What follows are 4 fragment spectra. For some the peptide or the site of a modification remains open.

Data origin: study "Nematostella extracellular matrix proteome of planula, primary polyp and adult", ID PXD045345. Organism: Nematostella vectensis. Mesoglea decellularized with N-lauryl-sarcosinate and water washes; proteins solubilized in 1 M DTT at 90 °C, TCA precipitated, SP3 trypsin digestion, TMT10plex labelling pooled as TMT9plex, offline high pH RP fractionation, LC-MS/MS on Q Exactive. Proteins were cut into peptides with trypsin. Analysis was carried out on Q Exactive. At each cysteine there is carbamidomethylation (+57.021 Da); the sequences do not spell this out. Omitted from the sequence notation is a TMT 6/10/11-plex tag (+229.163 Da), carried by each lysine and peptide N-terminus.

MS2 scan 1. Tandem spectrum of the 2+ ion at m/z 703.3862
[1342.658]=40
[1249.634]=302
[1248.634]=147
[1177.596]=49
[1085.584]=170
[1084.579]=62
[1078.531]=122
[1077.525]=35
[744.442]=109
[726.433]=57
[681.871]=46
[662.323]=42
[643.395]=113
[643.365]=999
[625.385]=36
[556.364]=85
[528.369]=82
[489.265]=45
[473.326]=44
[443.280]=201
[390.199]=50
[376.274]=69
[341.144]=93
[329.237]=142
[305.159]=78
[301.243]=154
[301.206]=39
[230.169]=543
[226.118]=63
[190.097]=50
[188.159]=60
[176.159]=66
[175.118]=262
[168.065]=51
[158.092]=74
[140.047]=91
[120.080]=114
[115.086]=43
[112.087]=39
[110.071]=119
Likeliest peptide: VNISTPQDFR, 0.95
Theoretical neutral mass: 1404.7564 Da
Precursor error: +1.0 ppm
Peak annotations: whole tag = 230.169, y1 = 175.118, b2 = 443.280, a1 = 301.243, b1 = 329.237, immonium F = 120.080, b4 = 643.395, b5 = 744.442, PQD internal = 341.144, b3 = 556.364, a3 = 528.369, y2-NH3 = 305.159, y1-NH3 = 158.092, b8 = 1084.579, b5-H2O = 726.433, y5 = 662.323, immonium R-NH3 = 112.087, b4-H2O = 625.385, y9 = 1077.525

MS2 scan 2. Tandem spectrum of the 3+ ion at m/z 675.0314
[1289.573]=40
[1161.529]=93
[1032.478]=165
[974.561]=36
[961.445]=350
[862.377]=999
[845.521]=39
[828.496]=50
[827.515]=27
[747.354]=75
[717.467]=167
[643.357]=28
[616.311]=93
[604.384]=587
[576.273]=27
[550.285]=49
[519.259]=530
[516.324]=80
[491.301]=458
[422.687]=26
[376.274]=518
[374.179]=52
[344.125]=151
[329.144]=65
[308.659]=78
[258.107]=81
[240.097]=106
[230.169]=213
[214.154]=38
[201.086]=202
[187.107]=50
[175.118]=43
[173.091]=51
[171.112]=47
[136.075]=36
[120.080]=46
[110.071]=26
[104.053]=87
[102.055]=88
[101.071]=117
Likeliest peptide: no confident match

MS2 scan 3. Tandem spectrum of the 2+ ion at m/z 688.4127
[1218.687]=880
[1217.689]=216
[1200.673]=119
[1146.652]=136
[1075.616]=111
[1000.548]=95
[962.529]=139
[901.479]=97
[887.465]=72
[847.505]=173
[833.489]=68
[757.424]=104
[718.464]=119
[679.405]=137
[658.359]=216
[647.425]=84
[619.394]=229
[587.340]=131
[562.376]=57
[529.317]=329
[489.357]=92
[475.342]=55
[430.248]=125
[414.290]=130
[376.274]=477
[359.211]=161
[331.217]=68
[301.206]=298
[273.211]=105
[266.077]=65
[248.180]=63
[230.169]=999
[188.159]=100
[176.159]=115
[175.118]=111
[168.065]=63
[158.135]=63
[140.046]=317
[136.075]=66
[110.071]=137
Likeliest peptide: AIDEVGSVK, 0.99
Theoretical neutral mass: 1374.8124 Da
Precursor error: -1.1 ppm
Peak annotations: whole tag = 230.169, y1 = 376.274, b3 = 529.317, b1 = 301.206, y4 = 619.394, b4 = 658.359, y6 = 847.505, y7 = 962.529, precursor-H2O 2+ = 679.405, b2 = 414.290, y5 = 718.464, y8 = 1075.616, a1 = 273.211, b5 = 757.424, b7 = 901.479, b8 = 1000.548, y3 = 562.376, y2 = 475.342

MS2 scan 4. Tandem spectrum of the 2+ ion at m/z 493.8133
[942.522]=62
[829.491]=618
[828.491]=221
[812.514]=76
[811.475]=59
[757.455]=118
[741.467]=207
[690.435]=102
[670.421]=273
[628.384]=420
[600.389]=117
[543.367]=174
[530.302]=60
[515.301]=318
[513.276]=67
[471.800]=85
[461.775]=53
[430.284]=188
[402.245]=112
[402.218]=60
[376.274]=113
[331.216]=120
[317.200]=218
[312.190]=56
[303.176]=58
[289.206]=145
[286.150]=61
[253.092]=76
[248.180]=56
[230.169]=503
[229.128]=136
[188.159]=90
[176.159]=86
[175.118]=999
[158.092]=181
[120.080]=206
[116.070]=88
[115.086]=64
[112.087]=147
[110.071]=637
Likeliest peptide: SPTIIAR, 0.70
Peak annotations: y1 = 175.118, whole tag = 230.169, b4 = 628.384, b3 = 515.301, y6 = 670.421, b1 = 317.200, b5 = 741.467, y1-NH3 = 158.092, immonium R-NH3 = 112.087, a1 = 289.206, y2-NH3 = 229.128, a4 = 600.389, PTI internal = 312.190